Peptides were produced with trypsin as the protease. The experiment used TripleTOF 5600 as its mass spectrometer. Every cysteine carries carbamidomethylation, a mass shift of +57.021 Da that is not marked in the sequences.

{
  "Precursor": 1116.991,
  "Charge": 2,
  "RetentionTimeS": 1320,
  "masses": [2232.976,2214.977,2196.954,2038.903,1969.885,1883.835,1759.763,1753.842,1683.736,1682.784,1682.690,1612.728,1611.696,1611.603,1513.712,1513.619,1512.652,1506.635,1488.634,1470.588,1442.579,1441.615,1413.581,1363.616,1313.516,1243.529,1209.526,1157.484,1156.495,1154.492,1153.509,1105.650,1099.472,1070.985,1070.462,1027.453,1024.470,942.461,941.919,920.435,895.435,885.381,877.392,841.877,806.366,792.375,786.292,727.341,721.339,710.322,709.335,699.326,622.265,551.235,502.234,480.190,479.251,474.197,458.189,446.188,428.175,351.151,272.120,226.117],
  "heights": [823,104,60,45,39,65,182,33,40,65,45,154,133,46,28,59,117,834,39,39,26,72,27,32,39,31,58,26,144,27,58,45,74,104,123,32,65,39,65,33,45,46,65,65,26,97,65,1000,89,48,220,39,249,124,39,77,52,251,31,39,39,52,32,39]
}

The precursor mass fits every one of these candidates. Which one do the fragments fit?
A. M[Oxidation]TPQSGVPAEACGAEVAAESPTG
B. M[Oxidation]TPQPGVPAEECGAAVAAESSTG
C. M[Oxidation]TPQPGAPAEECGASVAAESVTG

Option B. Matched b and y fragment ions: 2 for A, 20 for B and 4 for C.

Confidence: 0.99
Matched peaks:
internal PQ 226.117
y4 351.151
b4 474.197
y5 480.190
y6 551.235
y7 622.265
b7-H2O 709.335
b7-NH3 710.322
y8 721.339
b7 727.341
y9 792.375
b9 895.435
y11 920.435
b10 1024.470
b11 1153.509
y13 1209.526
b14 1441.615
y16-H2O 1488.634
y16 1506.635
b15 1512.652
b16 1611.696
b17 1682.784
y19 1759.763
b20 1969.885
b21-H2O 2038.903
precursor 2232.976